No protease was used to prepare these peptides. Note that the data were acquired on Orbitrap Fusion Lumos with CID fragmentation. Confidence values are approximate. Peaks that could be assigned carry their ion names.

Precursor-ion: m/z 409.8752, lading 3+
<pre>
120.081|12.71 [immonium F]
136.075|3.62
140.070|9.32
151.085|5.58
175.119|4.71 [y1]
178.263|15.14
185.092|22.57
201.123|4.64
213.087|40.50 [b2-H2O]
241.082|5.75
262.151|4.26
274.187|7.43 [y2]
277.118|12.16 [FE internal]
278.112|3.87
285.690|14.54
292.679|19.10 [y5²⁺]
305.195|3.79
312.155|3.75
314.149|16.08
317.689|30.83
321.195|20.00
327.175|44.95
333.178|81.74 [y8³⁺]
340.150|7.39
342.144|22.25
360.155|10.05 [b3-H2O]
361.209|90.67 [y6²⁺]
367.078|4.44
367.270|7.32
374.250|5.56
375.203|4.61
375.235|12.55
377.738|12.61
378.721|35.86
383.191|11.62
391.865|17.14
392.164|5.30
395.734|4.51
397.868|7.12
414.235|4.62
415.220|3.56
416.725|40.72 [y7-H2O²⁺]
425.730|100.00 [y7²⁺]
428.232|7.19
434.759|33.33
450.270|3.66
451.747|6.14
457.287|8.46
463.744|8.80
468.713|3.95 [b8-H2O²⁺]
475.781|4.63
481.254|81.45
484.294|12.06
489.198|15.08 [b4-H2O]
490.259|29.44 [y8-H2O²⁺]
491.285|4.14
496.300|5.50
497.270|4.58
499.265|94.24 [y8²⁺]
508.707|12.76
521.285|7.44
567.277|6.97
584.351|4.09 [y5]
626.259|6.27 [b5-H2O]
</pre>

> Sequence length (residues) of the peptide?
Its length is 10 residues.

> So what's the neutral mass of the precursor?
From (m/z − 1.00728) × 3 we get 1226.604 Da.

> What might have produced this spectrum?
ETFEHPNVVR (firm)